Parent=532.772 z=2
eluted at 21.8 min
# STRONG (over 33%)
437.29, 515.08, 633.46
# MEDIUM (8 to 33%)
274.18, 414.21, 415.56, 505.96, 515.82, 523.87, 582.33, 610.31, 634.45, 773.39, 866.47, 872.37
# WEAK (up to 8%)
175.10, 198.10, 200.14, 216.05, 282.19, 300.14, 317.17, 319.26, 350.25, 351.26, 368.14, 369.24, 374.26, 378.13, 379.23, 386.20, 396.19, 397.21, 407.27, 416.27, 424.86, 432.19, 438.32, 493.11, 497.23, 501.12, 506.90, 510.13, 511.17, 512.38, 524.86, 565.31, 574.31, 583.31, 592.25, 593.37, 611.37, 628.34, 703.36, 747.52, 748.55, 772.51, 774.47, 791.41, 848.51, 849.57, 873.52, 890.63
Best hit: ESTNPVYVR
Confidence: high, 99%
Not ruled out: -
PTMs: none
Molecular formula: C46H73N13O16
Calculated monoisotopic mass: 1063.5298 Da
Bonds covered: 6 of 8
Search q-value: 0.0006
Residues the ladder does not order: E1-S2, P5-V6
Ion assignments: 633.46 y5; 437.29 y3; 414.21 b4-H2O; 610.31 b6-H2O; 523.87 precursor-H2O++; 634.45 y5 M+1; 773.39 b7-H2O; 274.18 y2; 872.37 b8-H2O; 747.52 y6; 848.51 y7; 432.19 b4; 511.17 b5-H2O; 424.86 y7++; 175.10 y1; 438.32 y3 M+1; 374.26 y6++; 300.14 b3-H2O; 791.41 b7; 748.55 y6 M+1; 628.34 b6; 849.57 y7 M+1

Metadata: Sample conditions: run type: fraction series; organism: Methanosaeta and Candidatus Velamenicoccus archaeovorus (enrichment culture); material: cells; medium: methanogenic medium with limonene as carbon source; fraction: gel slice 02. Cleavage enzyme: trypsin. Run on LTQ Orbitrap Velos, fragmented with CID. Fragments were measured at unit resolution, so match them within 0.5 m/z.